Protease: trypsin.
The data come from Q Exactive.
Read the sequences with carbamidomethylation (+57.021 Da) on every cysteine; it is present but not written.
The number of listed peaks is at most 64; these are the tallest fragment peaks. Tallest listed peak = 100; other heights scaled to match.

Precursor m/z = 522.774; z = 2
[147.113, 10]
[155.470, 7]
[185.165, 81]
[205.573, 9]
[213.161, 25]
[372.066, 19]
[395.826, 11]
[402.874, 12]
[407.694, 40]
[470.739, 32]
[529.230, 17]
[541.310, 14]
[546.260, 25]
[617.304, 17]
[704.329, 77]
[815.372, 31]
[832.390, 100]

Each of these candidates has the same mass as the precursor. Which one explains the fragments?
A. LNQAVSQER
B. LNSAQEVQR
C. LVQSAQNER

Option C.

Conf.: 0.99
Annotation: 546.260 (y4), 617.304 (y5), 704.329 (y6), 832.390 (y7), 213.161 (b2), 529.230 (y4-NH3), 815.372 (y7-NH3), 407.694 (y7-H2O++), 185.165 (a2)